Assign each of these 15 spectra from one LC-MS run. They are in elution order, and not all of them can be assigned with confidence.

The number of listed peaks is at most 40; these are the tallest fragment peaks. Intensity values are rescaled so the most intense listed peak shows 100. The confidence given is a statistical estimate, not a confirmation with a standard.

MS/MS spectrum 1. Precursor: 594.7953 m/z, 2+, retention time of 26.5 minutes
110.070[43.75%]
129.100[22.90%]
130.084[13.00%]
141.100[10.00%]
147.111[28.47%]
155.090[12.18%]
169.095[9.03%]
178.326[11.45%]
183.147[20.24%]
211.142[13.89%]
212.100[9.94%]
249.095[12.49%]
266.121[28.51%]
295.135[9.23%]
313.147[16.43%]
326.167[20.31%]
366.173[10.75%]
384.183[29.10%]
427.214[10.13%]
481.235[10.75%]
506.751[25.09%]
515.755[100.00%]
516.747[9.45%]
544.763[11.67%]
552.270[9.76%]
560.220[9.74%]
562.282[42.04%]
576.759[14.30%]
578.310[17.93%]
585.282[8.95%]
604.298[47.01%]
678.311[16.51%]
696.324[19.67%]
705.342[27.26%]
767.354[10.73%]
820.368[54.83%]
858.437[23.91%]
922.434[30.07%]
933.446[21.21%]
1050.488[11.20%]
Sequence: SAPLDTPSSASR
Estimated confidence: very likely, 90%
Other possibilities: -
Monoisotopic mass: 1187.5782 Da
Bonds covered: 5 of 11
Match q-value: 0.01
Neutral mass: 1187.576 Da
Assigned peaks:
110.070[43.75%] n/a
129.100[22.90%] n/a
130.084[13.00%] n/a
141.100[10.00%] n/a
147.111[28.47%] n/a
155.090[12.18%] n/a
169.095[9.03%] n/a
178.326[11.45%] n/a
183.147[20.24%] n/a
211.142[13.89%] n/a
212.100[9.94%] n/a
249.095[12.49%] n/a
266.121[28.51%] n/a
295.135[9.23%] n/a
313.147[16.43%] n/a
326.167[20.31%] int. PLD
366.173[10.75%] n/a
384.183[29.10%] n/a
427.214[10.13%] int. PLDT
481.235[10.75%] n/a
506.751[25.09%] y10-H2O++
515.755[100.00%] y10++
516.747[9.45%] n/a
544.763[11.67%] n/a
552.270[9.76%] n/a
560.220[9.74%] n/a
562.282[42.04%] n/a
576.759[14.30%] n/a
578.310[17.93%] n/a
585.282[8.95%] b6+
604.298[47.01%] y6+
678.311[16.51%] n/a
696.324[19.67%] n/a
705.342[27.26%] y7+
767.354[10.73%] n/a
820.368[54.83%] y8+
858.437[23.91%] n/a
922.434[30.07%] n/a
933.446[21.21%] y9+
1050.488[11.20%] n/a

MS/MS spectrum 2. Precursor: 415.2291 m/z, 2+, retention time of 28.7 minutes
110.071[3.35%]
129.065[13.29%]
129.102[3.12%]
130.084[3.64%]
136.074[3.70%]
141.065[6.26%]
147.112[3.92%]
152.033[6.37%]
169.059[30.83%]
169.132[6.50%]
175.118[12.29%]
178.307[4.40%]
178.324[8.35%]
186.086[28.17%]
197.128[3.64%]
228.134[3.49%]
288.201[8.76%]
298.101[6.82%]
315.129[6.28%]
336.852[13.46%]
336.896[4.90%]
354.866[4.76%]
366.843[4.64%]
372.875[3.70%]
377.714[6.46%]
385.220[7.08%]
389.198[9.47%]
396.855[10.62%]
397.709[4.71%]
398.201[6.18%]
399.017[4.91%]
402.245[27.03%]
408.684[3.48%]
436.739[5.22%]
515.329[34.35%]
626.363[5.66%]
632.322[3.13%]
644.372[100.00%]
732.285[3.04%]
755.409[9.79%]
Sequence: GQEINLR
Estimated confidence: likely, 80%
Other possibilities: -
Neutral mass: 828.444 Da
Assigned peaks:
110.071[3.35%] n/a
129.065[13.29%] n/a
129.102[3.12%] n/a
130.084[3.64%] n/a
136.074[3.70%] n/a
141.065[6.26%] n/a
147.112[3.92%] n/a
152.033[6.37%] n/a
169.059[30.83%] b2-NH3+
169.132[6.50%] n/a
175.118[12.29%] y1+
178.307[4.40%] n/a
178.324[8.35%] n/a
186.086[28.17%] b2+
197.128[3.64%] n/a
228.134[3.49%] int. IN
288.201[8.76%] y2+
298.101[6.82%] b3-NH3+
315.129[6.28%] b3+
336.852[13.46%] n/a
336.896[4.90%] n/a
354.866[4.76%] n/a
366.843[4.64%] n/a
372.875[3.70%] n/a
377.714[6.46%] y6-H2O++
385.220[7.08%] y3-NH3+
389.198[9.47%] n/a
396.855[10.62%] n/a
397.709[4.71%] n/a
398.201[6.18%] n/a
399.017[4.91%] n/a
402.245[27.03%] y3+
408.684[3.48%] n/a
436.739[5.22%] n/a
515.329[34.35%] y4+
626.363[5.66%] y5-H2O+
632.322[3.13%] n/a
644.372[100.00%] y5+
732.285[3.04%] n/a
755.409[9.79%] y6-NH3+

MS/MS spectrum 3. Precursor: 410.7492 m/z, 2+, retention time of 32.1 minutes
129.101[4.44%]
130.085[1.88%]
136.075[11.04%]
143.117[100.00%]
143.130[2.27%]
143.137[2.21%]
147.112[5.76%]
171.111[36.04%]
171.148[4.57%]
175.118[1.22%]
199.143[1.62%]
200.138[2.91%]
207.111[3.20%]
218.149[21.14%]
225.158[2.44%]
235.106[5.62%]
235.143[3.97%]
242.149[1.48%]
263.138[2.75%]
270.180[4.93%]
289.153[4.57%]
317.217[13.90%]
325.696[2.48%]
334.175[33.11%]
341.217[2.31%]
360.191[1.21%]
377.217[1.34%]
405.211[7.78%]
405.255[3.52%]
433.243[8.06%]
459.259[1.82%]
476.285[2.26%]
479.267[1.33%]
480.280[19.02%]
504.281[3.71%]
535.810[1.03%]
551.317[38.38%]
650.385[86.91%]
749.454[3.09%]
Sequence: AVVAYVAK
Estimated confidence: near certain, 98%
Other possibilities: -
Monoisotopic mass: 819.4854 Da
Bonds covered: 7 of 7
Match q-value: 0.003
Neutral mass: 819.484 Da
Assigned peaks:
129.101[4.44%] y1-H2O+
130.085[1.88%] y1-NH3+
136.075[11.04%] Y immonium
143.117[100.00%] a2+
143.130[2.27%] n/a
143.137[2.21%] n/a
147.112[5.76%] y1+
171.111[36.04%] b2+
171.148[4.57%] int. VV-CO
175.118[1.22%] n/a
199.143[1.62%] int. VV
200.138[2.91%] y2-H2O+
207.111[3.20%] int. AY-CO
218.149[21.14%] y2+
225.158[2.44%] n/a
235.106[5.62%] int. AY
235.143[3.97%] int. YV-CO
242.149[1.48%] n/a
263.138[2.75%] int. YV
270.180[4.93%] b3+
289.153[4.57%] n/a
317.217[13.90%] y3+
325.696[2.48%] y6++
334.175[33.11%] int. VAY
341.217[2.31%] b4+
360.191[1.21%] n/a
377.217[1.34%] n/a
405.211[7.78%] int. AYVA
405.255[3.52%] n/a
433.243[8.06%] int. VVAY
459.259[1.82%] n/a
476.285[2.26%] a5+
479.267[1.33%] n/a
480.280[19.02%] y4+
504.281[3.71%] b5+
535.810[1.03%] n/a
551.317[38.38%] y5+
650.385[86.91%] y6+
749.454[3.09%] y7+

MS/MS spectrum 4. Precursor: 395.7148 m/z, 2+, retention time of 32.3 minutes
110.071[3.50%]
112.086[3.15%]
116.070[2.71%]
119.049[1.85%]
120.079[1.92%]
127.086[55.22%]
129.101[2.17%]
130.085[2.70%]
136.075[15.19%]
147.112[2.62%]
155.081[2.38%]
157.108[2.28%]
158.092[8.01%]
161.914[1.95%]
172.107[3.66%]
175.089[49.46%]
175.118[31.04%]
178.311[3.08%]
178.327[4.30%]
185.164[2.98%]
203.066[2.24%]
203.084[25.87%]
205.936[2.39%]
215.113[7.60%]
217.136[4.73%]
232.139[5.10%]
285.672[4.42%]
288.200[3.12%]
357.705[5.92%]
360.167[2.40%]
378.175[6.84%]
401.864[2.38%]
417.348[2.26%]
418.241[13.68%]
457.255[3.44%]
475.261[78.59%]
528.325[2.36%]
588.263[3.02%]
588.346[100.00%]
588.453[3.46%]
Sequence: AMLGSVGR
Estimated confidence: very likely, 90%
Other possibilities: -
Monoisotopic mass: 789.4167 Da
Bonds covered: 5 of 7
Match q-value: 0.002
Neutral mass: 789.415 Da
Assigned peaks:
110.071[3.50%] n/a
112.086[3.15%] R-NH3 immonium
116.070[2.71%] n/a
119.049[1.85%] n/a
120.079[1.92%] n/a
127.086[55.22%] n/a
129.101[2.17%] n/a
130.085[2.70%] n/a
136.075[15.19%] n/a
147.112[2.62%] n/a
155.081[2.38%] n/a
157.108[2.28%] y1-H2O+
158.092[8.01%] y1-NH3+
161.914[1.95%] n/a
172.107[3.66%] n/a
175.089[49.46%] a2+
175.118[31.04%] y1+
178.311[3.08%] n/a
178.327[4.30%] n/a
185.164[2.98%] n/a
203.066[2.24%] n/a
203.084[25.87%] b2+
205.936[2.39%] n/a
215.113[7.60%] y2-NH3+
217.136[4.73%] n/a
232.139[5.10%] y2+
285.672[4.42%] y6-H2O++
288.200[3.12%] n/a
357.705[5.92%] n/a
360.167[2.40%] n/a
378.175[6.84%] n/a
401.864[2.38%] n/a
417.348[2.26%] n/a
418.241[13.68%] y4+
457.255[3.44%] y5-H2O+
475.261[78.59%] y5+
528.325[2.36%] n/a
588.263[3.02%] n/a
588.346[100.00%] y6+
588.453[3.46%] n/a

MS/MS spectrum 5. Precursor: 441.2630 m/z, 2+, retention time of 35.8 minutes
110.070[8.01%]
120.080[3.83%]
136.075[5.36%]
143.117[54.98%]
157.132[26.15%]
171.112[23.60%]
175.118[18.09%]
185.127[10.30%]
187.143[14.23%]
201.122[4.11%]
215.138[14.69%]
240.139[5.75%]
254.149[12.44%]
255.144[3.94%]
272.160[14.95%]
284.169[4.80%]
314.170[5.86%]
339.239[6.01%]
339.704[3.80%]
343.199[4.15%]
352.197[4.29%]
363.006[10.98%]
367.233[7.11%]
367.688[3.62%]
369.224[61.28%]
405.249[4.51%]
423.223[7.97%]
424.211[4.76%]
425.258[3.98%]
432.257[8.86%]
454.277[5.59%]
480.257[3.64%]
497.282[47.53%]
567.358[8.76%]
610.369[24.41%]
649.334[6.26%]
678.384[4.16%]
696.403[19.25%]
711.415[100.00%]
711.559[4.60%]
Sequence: AVTLQPPR
Estimated confidence: very likely, 90%
Other possibilities: -
Monoisotopic mass: 880.5131 Da
Bonds covered: 5 of 7
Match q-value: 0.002
Neutral mass: 880.511 Da
Assigned peaks:
110.070[8.01%] n/a
120.080[3.83%] n/a
136.075[5.36%] n/a
143.117[54.98%] a2+
157.132[26.15%] n/a
171.112[23.60%] b2+
175.118[18.09%] y1+
185.127[10.30%] n/a
187.143[14.23%] int. TL-CO
201.122[4.11%] int. VT
215.138[14.69%] int. TL
240.139[5.75%] n/a
254.149[12.44%] b3-H2O+
255.144[3.94%] y2-NH3+
272.160[14.95%] b3+
284.169[4.80%] n/a
314.170[5.86%] n/a
339.239[6.01%] n/a
339.704[3.80%] n/a
343.199[4.15%] int. TLQ
352.197[4.29%] y3-NH3+
363.006[10.98%] n/a
367.233[7.11%] b4-H2O+
367.688[3.62%] n/a
369.224[61.28%] y3+
405.249[4.51%] n/a
423.223[7.97%] n/a
424.211[4.76%] n/a
425.258[3.98%] n/a
432.257[8.86%] prec-H2O++
454.277[5.59%] n/a
480.257[3.64%] y4-NH3+
497.282[47.53%] y4+
567.358[8.76%] n/a
610.369[24.41%] y5+
649.334[6.26%] n/a
678.384[4.16%] n/a
696.403[19.25%] n/a
711.415[100.00%] y6+
711.559[4.60%] n/a

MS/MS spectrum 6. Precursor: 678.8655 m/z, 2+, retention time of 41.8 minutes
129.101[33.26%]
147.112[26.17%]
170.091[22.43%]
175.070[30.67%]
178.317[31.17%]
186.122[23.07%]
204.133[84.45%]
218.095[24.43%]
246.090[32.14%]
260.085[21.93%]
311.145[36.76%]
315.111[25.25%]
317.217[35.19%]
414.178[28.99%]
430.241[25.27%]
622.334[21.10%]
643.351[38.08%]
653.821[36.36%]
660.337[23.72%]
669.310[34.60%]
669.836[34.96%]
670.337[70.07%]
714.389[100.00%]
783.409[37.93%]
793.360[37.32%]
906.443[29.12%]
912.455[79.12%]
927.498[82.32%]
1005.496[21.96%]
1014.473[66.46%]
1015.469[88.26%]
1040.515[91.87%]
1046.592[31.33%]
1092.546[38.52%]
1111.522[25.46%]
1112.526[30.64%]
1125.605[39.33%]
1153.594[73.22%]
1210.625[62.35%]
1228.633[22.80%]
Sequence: GSVSVNVAAAAAPSR
Estimated confidence: toss-up, 60%
Other possibilities: -
Neutral mass: 1355.716 Da
Assigned peaks:
129.101[33.26%] n/a
147.112[26.17%] n/a
170.091[22.43%] n/a
175.070[30.67%] n/a
178.317[31.17%] n/a
186.122[23.07%] n/a
204.133[84.45%] n/a
218.095[24.43%] n/a
246.090[32.14%] n/a
260.085[21.93%] n/a
311.145[36.76%] n/a
315.111[25.25%] n/a
317.217[35.19%] n/a
414.178[28.99%] n/a
430.241[25.27%] y4+
622.334[21.10%] n/a
643.351[38.08%] b7+
653.821[36.36%] n/a
660.337[23.72%] n/a
669.310[34.60%] n/a
669.836[34.96%] n/a
670.337[70.07%] n/a
714.389[100.00%] b8+
783.409[37.93%] n/a
793.360[37.32%] n/a
906.443[29.12%] n/a
912.455[79.12%] n/a
927.498[82.32%] b11+
1005.496[21.96%] n/a
1014.473[66.46%] n/a
1015.469[88.26%] n/a
1040.515[91.87%] n/a
1046.592[31.33%] n/a
1092.546[38.52%] n/a
1111.522[25.46%] n/a
1112.526[30.64%] n/a
1125.605[39.33%] n/a
1153.594[73.22%] n/a
1210.625[62.35%] n/a
1228.633[22.80%] n/a

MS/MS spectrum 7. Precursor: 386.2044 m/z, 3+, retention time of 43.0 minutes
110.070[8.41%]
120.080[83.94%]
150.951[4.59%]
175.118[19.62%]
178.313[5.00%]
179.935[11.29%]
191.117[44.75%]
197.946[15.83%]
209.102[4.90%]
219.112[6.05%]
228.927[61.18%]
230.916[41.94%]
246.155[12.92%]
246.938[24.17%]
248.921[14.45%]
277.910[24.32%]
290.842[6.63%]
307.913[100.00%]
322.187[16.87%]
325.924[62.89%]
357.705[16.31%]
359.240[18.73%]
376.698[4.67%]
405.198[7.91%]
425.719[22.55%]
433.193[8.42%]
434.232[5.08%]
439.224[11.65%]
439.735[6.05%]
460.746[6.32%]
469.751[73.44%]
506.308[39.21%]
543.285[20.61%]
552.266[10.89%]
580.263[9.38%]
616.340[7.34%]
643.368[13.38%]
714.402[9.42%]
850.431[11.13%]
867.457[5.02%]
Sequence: unassigned
Neutral mass: 1155.591 Da

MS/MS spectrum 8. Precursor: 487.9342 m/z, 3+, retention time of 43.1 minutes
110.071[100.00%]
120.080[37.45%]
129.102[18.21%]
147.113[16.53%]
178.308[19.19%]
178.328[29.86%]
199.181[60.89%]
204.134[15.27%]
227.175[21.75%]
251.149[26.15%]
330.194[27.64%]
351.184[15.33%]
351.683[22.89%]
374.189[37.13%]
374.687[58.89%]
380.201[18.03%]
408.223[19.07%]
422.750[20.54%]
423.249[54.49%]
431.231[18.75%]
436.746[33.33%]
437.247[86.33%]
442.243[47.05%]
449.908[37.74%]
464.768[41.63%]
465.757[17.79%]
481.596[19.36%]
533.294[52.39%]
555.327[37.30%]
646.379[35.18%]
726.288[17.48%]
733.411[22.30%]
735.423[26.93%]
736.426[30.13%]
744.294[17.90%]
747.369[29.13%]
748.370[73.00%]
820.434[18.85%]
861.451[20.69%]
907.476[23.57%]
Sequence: GREVISSSLDGTIK
Estimated confidence: near certain, 99%
Other possibilities: -
Monoisotopic mass: 1460.7835 Da
Bonds covered: 6 of 13
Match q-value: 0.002
Neutral mass: 1460.781 Da
Assigned peaks:
110.071[100.00%] n/a
120.080[37.45%] n/a
129.102[18.21%] y1-H2O+
147.113[16.53%] y1+
178.308[19.19%] n/a
178.328[29.86%] n/a
199.181[60.89%] n/a
204.134[15.27%] n/a
227.175[21.75%] n/a
251.149[26.15%] n/a
330.194[27.64%] n/a
351.184[15.33%] n/a
351.683[22.89%] n/a
374.189[37.13%] n/a
374.687[58.89%] n/a
380.201[18.03%] n/a
408.223[19.07%] n/a
422.750[20.54%] n/a
423.249[54.49%] n/a
431.231[18.75%] n/a
436.746[33.33%] n/a
437.247[86.33%] n/a
442.243[47.05%] b4+
449.908[37.74%] n/a
464.768[41.63%] n/a
465.757[17.79%] n/a
481.596[19.36%] n/a
533.294[52.39%] y5+
555.327[37.30%] b5+
646.379[35.18%] y6+
726.288[17.48%] n/a
733.411[22.30%] y7+
735.423[26.93%] n/a
736.426[30.13%] n/a
744.294[17.90%] n/a
747.369[29.13%] n/a
748.370[73.00%] n/a
820.434[18.85%] n/a
861.451[20.69%] n/a
907.476[23.57%] y9+

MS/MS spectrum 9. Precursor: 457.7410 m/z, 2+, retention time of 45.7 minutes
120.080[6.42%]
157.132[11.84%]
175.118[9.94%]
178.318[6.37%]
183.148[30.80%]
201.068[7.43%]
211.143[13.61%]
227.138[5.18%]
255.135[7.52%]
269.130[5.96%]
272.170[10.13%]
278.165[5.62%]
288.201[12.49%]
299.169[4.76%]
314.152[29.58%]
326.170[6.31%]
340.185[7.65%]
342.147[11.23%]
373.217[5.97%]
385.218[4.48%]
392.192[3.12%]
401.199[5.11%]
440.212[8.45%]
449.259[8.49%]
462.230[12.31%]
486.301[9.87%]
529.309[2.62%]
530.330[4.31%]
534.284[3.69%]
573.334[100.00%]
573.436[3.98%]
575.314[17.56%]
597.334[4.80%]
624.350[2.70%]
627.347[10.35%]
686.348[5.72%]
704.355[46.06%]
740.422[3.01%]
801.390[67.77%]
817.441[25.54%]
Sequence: IC[Nethylmaleimide]SLTPR
Estimated confidence: near certain, 98%
Other possibilities: -
Monoisotopic mass: 913.4691 Da
Bonds covered: 6 of 6
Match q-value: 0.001
Neutral mass: 913.467 Da
Assigned peaks:
120.080[6.42%] n/a
157.132[11.84%] n/a
175.118[9.94%] y1+
178.318[6.37%] n/a
183.148[30.80%] n/a
201.068[7.43%] n/a
211.143[13.61%] n/a
227.138[5.18%] n/a
255.135[7.52%] n/a
269.130[5.96%] n/a
272.170[10.13%] y2+
278.165[5.62%] y5-H2O++
288.201[12.49%] n/a
299.169[4.76%] n/a
314.152[29.58%] a2+
326.170[6.31%] n/a
340.185[7.65%] n/a
342.147[11.23%] b2+
373.217[5.97%] y3+
385.218[4.48%] n/a
392.192[3.12%] y6-H2O++
401.199[5.11%] y6++
440.212[8.45%] n/a
449.259[8.49%] n/a
462.230[12.31%] n/a
486.301[9.87%] y4+
529.309[2.62%] n/a
530.330[4.31%] n/a
534.284[3.69%] n/a
573.334[100.00%] y5+
573.436[3.98%] n/a
575.314[17.56%] n/a
597.334[4.80%] n/a
624.350[2.70%] n/a
627.347[10.35%] n/a
686.348[5.72%] n/a
704.355[46.06%] n/a
740.422[3.01%] n/a
801.390[67.77%] y6+
817.441[25.54%] n/a
Probable co-eluting peptide: RLDLELR, 2+, precursor 457.77. Ions: y2+ = 288.201 | b3+ = 385.218 | y4+ = 530.330 | b5+ = 627.347 | b6+ = 740.422

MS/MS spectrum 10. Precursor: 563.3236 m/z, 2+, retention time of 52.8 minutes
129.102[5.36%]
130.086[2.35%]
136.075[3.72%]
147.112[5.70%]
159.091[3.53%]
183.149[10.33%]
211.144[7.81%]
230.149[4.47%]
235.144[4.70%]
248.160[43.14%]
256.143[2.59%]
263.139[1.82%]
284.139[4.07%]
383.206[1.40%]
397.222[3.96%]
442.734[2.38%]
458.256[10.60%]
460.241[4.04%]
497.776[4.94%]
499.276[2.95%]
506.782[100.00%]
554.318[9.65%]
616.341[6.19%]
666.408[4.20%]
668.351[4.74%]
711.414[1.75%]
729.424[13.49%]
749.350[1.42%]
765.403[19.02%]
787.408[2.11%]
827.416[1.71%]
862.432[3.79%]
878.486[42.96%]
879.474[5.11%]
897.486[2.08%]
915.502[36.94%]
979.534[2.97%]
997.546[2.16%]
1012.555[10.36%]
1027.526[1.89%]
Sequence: no confident match
Neutral mass: 1124.633 Da

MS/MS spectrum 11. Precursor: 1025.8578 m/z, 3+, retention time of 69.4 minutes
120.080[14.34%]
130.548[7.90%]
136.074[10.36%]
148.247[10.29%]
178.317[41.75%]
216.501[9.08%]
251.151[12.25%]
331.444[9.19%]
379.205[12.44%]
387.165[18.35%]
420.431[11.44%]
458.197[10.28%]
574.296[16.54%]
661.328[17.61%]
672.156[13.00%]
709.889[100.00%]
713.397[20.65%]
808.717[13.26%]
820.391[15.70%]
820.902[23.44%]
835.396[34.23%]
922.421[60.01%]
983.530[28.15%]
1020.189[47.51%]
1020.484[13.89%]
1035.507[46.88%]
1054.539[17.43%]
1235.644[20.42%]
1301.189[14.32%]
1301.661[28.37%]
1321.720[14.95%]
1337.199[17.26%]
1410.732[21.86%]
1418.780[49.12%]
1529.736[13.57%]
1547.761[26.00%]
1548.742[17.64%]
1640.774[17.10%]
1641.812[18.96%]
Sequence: QQFAGPVESTIHGYAAPPGLAGAAAGPLPSSR
Estimated confidence: toss-up, 60%
Other possibilities: -
Neutral mass: 3074.552 Da
Assigned peaks:
120.080[14.34%] F immonium
130.548[7.90%] n/a
136.074[10.36%] Y immonium
148.247[10.29%] n/a
178.317[41.75%] n/a
216.501[9.08%] n/a
251.151[12.25%] n/a
331.444[9.19%] n/a
379.205[12.44%] n/a
387.165[18.35%] b3-NH3+
420.431[11.44%] n/a
458.197[10.28%] b4-NH3+
574.296[16.54%] n/a
661.328[17.61%] n/a
672.156[13.00%] n/a
709.889[100.00%] y16++
713.397[20.65%] y7+
808.717[13.26%] n/a
820.391[15.70%] b16-H2O++
820.902[23.44%] b16-NH3++
835.396[34.23%] n/a
922.421[60.01%] n/a
983.530[28.15%] y11+
1020.189[47.51%] prec-NH3+++
1020.484[13.89%] n/a
1035.507[46.88%] n/a
1054.539[17.43%] n/a
1235.644[20.42%] n/a
1301.189[14.32%] y28++
1301.661[28.37%] n/a
1321.720[14.95%] y15+
1337.199[17.26%] n/a
1410.732[21.86%] n/a
1418.780[49.12%] y16+
1529.736[13.57%] n/a
1547.761[26.00%] n/a
1548.742[17.64%] n/a
1640.774[17.10%] b16-NH3+
1641.812[18.96%] n/a
Probable co-eluting peptide: IHQPSPLAAEFSYSPNTSLLSSSSPQSSR, 3+, precursor 1025.84. Ions: b2+ = 251.151 | y5+ = 574.296 | y6+ = 661.328 | y8+ = 835.396 | y9+ = 922.421 | y10+ = 1035.507 | y15+ = 1547.761

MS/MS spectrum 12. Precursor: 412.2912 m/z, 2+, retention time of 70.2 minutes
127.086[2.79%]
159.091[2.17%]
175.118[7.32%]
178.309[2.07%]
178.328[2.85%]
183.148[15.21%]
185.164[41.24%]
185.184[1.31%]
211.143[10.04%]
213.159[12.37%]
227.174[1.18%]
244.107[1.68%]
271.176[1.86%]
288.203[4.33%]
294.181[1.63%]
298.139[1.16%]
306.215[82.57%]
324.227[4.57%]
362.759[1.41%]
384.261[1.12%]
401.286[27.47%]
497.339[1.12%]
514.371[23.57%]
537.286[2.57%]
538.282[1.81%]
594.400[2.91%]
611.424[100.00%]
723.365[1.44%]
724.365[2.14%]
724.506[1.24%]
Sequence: VLPLLLR
Estimated confidence: long shot, 30%
Other possibilities: VLPLILR (long shot, 30%); VLPLLIR (long shot, 15%); VLPIIIR (long shot, 15%)
Neutral mass: 822.568 Da
Assigned peaks, taking the likeliest candidate:
127.086[2.79%] n/a
159.091[2.17%] n/a
175.118[7.32%] y1+
178.309[2.07%] n/a
178.328[2.85%] n/a
183.148[15.21%] int. LP-CO
185.164[41.24%] a2+
185.184[1.31%] n/a
211.143[10.04%] int. LP
213.159[12.37%] b2+
227.174[1.18%] int. LL
244.107[1.68%] n/a
271.176[1.86%] y2-NH3+
288.203[4.33%] y2+
294.181[1.63%] n/a
298.139[1.16%] n/a
306.215[82.57%] y5++
324.227[4.57%] int. LPL
362.759[1.41%] y6++
384.261[1.12%] y3-NH3+
401.286[27.47%] y3+
497.339[1.12%] y4-NH3+
514.371[23.57%] y4+
537.286[2.57%] n/a
538.282[1.81%] n/a
594.400[2.91%] y5-NH3+
611.424[100.00%] y5+
723.365[1.44%] n/a
724.365[2.14%] n/a
724.506[1.24%] y6+

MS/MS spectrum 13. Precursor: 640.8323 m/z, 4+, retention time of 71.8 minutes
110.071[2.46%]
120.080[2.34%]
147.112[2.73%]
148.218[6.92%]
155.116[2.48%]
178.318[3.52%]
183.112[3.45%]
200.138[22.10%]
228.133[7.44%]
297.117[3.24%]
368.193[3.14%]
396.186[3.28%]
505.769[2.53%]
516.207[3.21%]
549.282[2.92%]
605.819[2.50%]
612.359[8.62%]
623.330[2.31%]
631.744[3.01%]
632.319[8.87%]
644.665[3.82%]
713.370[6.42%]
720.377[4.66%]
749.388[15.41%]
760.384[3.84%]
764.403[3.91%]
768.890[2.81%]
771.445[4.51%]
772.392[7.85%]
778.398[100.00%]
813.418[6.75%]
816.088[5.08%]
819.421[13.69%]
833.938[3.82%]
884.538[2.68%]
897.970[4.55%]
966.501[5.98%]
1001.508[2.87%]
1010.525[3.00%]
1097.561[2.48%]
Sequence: none found
Neutral mass: 2559.300 Da

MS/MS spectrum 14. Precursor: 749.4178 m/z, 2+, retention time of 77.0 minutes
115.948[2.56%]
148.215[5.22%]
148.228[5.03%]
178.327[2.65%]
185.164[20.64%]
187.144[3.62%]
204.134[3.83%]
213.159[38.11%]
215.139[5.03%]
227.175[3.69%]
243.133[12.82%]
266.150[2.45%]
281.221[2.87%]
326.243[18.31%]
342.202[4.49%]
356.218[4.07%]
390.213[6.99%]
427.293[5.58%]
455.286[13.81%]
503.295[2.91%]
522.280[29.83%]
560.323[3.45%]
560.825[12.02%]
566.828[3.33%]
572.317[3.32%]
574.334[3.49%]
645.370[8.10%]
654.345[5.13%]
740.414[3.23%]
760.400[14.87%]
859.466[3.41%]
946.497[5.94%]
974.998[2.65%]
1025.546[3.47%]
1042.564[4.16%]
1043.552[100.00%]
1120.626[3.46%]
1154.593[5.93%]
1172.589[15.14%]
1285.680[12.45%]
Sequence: unknown
Neutral mass: 1496.821 Da

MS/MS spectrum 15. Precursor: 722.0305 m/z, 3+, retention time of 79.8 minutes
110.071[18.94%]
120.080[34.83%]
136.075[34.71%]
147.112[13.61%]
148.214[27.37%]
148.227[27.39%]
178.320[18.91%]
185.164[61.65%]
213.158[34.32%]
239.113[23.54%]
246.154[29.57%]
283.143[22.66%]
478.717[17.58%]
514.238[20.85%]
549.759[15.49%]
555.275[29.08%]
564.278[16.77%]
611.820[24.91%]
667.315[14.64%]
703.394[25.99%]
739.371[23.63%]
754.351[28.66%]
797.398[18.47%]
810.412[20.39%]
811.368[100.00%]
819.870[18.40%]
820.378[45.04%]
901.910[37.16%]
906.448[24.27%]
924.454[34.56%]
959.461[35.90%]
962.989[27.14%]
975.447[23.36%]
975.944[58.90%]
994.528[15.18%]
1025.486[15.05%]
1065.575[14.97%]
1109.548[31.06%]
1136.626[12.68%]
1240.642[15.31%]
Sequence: YSHPSPPFLTLIGSSNFGSR
Estimated confidence: very likely, 90%
Other possibilities: -
Monoisotopic mass: 2163.0749 Da
Bonds covered: 5 of 19
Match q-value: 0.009
Neutral mass: 2163.070 Da
Assigned peaks:
110.071[18.94%] H immonium
120.080[34.83%] F immonium
136.075[34.71%] Y immonium
147.112[13.61%] n/a
148.214[27.37%] n/a
148.227[27.39%] n/a
178.320[18.91%] n/a
185.164[61.65%] n/a
213.158[34.32%] n/a
239.113[23.54%] n/a
246.154[29.57%] n/a
283.143[22.66%] n/a
478.717[17.58%] n/a
514.238[20.85%] n/a
549.759[15.49%] n/a
555.275[29.08%] b10-H2O++
564.278[16.77%] b10++
611.820[24.91%] b11-H2O++
667.315[14.64%] y6+
703.394[25.99%] n/a
739.371[23.63%] n/a
754.351[28.66%] y7+
797.398[18.47%] n/a
810.412[20.39%] n/a
811.368[100.00%] y8+
819.870[18.40%] n/a
820.378[45.04%] n/a
901.910[37.16%] n/a
906.448[24.27%] y9-H2O+
924.454[34.56%] y9+
959.461[35.90%] n/a
962.989[27.14%] n/a
975.447[23.36%] n/a
975.944[58.90%] n/a
994.528[15.18%] n/a
1025.486[15.05%] n/a
1065.575[14.97%] n/a
1109.548[31.06%] b10-H2O+
1136.626[12.68%] n/a
1240.642[15.31%] b11+

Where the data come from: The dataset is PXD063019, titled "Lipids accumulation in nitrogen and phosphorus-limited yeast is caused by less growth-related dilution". The study's record names Yarrowia lipolytica and Rhodotorula toruloides. Conditions of this sample: strain: IFO0880; material: cells; method: label-free data-dependent acquisition, Orbitrap Fusion Lumos. The digesting enzyme was trypsin. Tandem mass spectra were obtained by HCD.